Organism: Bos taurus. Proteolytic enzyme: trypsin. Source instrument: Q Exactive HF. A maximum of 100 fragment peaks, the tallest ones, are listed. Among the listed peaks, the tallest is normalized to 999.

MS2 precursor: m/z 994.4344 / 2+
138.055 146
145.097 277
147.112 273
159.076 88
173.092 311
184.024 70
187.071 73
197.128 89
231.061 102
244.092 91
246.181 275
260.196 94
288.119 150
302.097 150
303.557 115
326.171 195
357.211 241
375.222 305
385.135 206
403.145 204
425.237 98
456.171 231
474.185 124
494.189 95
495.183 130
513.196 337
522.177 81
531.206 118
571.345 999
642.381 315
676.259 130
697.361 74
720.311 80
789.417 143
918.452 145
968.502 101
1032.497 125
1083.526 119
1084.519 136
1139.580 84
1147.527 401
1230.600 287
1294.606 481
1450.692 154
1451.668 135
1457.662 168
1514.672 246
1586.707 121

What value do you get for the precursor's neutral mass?
First m/z − 1.00728, then × 2: 1986.854 Da.

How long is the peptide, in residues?
18 residues in total.

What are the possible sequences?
{"TAN(deam)DAGYFDNEM(ox)APVEVK": "secure, 99%"}

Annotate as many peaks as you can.
147.11  y1
246.18  y2
375.22  y3
571.35  y5
642.38  y6
789.42  y7
918.45  y8
1032.50  y9
1147.53  y10
1294.61  y11
1457.66  y12
1514.67  y13
173.09  b2
288.12  b3
403.15  b4
474.19  b5
531.21  b6
357.21  y3-H2O
968.50  y9-CH4SO
1083.53  y10-CH4SO
1230.60  y11-CH4SO
385.14  b4-H2O
456.17  b5-H2O
513.20  b6-H2O
676.26  b7-H2O
145.10  a2
159.08  internal AN(deam)-CO
187.07  internal AN(deam)
197.13  internal PV
231.06  internal N(deam)D
244.09  internal NE
302.10  internal AN(deam)D
326.17  internal PVE
425.24  internal PVEV

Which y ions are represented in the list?
y1, y2, y3, y5, y6, y7, y8, y9, y10, y11, y12 and y13.

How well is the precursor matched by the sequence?
We calculate m/z 994.4331, so the error is +1.3 ppm.